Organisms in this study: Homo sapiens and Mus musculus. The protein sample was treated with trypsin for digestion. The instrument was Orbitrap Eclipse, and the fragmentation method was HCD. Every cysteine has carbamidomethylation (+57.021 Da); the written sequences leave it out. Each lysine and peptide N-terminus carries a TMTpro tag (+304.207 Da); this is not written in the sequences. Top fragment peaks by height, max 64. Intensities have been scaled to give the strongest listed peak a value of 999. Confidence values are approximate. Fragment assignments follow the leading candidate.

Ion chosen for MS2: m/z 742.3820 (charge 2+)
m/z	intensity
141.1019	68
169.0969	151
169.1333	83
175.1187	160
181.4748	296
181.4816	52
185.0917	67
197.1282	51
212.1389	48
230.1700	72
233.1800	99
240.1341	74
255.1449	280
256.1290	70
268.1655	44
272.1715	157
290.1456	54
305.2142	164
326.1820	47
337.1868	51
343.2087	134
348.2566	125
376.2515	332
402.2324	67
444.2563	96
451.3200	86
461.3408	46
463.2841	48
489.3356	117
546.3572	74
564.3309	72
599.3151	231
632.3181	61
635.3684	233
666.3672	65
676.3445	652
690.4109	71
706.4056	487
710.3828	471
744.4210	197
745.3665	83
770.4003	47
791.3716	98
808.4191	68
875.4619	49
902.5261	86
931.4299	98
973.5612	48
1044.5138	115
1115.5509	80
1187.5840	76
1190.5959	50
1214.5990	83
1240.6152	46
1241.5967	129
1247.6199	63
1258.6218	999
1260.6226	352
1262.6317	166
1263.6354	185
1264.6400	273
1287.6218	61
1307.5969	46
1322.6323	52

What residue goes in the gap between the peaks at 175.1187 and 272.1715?
The residue matching the gap of 97.0528 is proline (P), residue mass 97.0528.

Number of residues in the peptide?
Peptide length = 11 residues.

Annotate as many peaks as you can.
y1 +R = 175.1187, y2 +P = 272.1715, y3 +A = 343.2087, y4 +T = 444.2563, y6 +MT = 676.3445, y7 +D = 791.3716, b1 +A = 376.2515, b2 +L = 489.3356, b3 +G = 546.3572, b5 +M(+15.99)D = 808.4191, y2-NH3 = 255.1449, y3-NH3 = 326.1820, y9-CH4SO = 931.4299, y10-CH4SO = 1044.5138, b5-CH4SO = 744.4210, b6-CH4SO = 875.4619, a1 = 348.2566, a2 = 461.3408, prec-CH4SO++ = 710.3828, whole tag = 305.2142

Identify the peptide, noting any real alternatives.
ALGM(+15.99)DMTTAPR
Match confidence: firm
Lower-ranked matches: nothing close

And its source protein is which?
Protein bassoon (BSN, Q9UPA5, Homo sapiens), residues 225 to 235; it is shared, with other genes numbering 1.

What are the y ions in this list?
y1, y2, y3, y4, y6 and y7.